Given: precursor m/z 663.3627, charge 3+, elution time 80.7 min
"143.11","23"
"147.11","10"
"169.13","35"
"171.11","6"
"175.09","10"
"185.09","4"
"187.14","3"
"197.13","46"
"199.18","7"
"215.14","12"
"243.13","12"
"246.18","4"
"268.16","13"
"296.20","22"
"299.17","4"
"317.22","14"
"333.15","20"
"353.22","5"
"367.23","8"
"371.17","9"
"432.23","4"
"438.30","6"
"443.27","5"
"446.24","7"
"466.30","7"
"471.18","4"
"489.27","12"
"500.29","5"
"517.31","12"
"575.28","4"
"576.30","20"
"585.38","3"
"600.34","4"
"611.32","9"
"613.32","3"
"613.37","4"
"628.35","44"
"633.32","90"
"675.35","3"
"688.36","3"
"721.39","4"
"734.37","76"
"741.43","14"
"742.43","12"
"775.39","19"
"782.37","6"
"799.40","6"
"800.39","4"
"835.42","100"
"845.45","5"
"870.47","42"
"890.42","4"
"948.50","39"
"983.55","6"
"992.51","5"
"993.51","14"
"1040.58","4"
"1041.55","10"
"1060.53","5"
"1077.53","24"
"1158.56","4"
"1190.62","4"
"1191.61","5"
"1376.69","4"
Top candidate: GLPVVFGQIEITTGSGDAVK (prob. 99%)
Modified residues: none
Formula: C89H146N22O29
Explained intensity: 71%
Protein match: Fucose-specific lectin (SMACR_08704, A0A8S8ZP26)
Residues: 66-85
Observed mass: 1987.066 Da
Peaks accounted for: 147.11: y1+ | 246.18: y2+ | 317.22: y3+ | 489.27: y5+ | 576.30: y6+ | 633.32: y7+ | 734.37: y8+ | 835.42: y9+ | 948.50: y10+ | 1077.53: y11+ | 1190.62: y12+ | 688.36: y14++ | 171.11: b2+ | 268.16: b3+ | 367.23: b4+ | 466.30: b5+ | 613.37: b6+ | 1040.58: b10+ | 438.30: a5+ | 585.38: a6+ | 169.13: internal PV-CO | 187.14: internal IT-CO | 197.13: internal PV | 215.14: internal IT | 243.13: internal IE | 296.20: internal PVV | 299.17: internal GQI | 333.15: internal FGQ | 443.27: internal PVVF | 446.24: internal FGQI | 500.29: internal PVVFG | 628.35: internal PVVFGQ

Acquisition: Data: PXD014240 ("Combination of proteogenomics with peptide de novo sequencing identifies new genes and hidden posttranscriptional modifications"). Sample species: Sordaria macrospora. Sample details: strain: R19027 (wild type); genotype: wild type; genome: PRJNA391581; material: mycelium; time: 7 days; medium: BMM liquid medium; method: trypsin digestion, pH 8. Protease used: trypsin.